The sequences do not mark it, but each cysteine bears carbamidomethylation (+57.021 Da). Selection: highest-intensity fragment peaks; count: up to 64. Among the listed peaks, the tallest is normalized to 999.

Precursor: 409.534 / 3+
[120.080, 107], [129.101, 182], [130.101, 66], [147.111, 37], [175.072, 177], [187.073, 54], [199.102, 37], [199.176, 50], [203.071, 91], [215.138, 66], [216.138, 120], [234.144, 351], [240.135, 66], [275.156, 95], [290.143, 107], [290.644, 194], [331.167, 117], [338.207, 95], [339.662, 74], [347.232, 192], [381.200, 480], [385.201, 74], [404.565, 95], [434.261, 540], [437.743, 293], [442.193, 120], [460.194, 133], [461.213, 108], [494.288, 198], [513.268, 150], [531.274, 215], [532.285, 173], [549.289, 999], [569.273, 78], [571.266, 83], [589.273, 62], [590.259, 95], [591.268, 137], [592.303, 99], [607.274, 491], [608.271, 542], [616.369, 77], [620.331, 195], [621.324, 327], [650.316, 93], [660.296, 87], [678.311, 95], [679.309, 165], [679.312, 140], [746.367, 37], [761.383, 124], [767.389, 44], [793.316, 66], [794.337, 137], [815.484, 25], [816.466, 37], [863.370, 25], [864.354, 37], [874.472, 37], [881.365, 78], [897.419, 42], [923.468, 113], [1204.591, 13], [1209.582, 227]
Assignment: DSKEFADSISK (99%)
Modifications: none
Formula: C52H83N13O21
Precursor neutral mass: 1225.580 Da
Residues the ladder does not order: D1-K3
Marked peaks:
[120.080, 107] F immonium, [129.101, 182] y1-H2O, [130.101, 66] unknown, [147.111, 37] y1, [175.072, 177] a2, [187.073, 54] int AD, [199.102, 37] unknown, [199.176, 50] unknown, [203.071, 91] unknown, [215.138, 66] unknown, [216.138, 120] y2-H2O, [234.144, 351] y2, [240.135, 66] unknown, [275.156, 95] unknown, [290.143, 107] unknown, [290.644, 194] unknown, [331.167, 117] b3, [338.207, 95] unknown, [339.662, 74] b6^2, [347.232, 192] y3, [381.200, 480] unknown, [385.201, 74] unknown, [404.565, 95] unknown, [434.261, 540] y4, [437.743, 293] unknown, [442.193, 120] b4-H2O, [460.194, 133] unknown, [461.213, 108] unknown, [494.288, 198] unknown, [513.268, 150] unknown, [531.274, 215] y5-H2O, [532.285, 173] unknown, [549.289, 999] y5, [569.273, 78] unknown, [571.266, 83] unknown, [589.273, 62] b5-H2O, [590.259, 95] unknown, [591.268, 137] unknown, [592.303, 99] unknown, [607.274, 491] b5, [608.271, 542] unknown, [616.369, 77] unknown, [620.331, 195] y6, [621.324, 327] unknown, [650.316, 93] a6, [660.296, 87] b6-H2O, [678.311, 95] b6, [679.309, 165] unknown, [679.312, 140] unknown, [746.367, 37] unknown, [761.383, 124] unknown, [767.389, 44] y7, [793.316, 66] unknown, [794.337, 137] unknown, [815.484, 25] unknown, [816.466, 37] unknown, [863.370, 25] unknown, [864.354, 37] unknown, [874.472, 37] unknown, [881.365, 78] unknown, [897.419, 42] unknown, [923.468, 113] unknown, [1204.591, 13] unknown, [1209.582, 227] unknown

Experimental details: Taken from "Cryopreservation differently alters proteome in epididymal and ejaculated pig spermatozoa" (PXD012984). Taxonomy: Sus scrofa domesticus. Sperm pellets extracted in urea/thiourea/CHAPS buffer, cleaned by 1D SDS-PAGE, in-gel trypsin digestion; nanoLC C18 180 min gradient on TripleTOF 5600, data-dependent acquisition for the spectral library and SWATH for quantification. Sample conditions: material: spermatozoa. Protein digestion was performed with trypsin. The instrument in this experiment was TripleTOF 5600.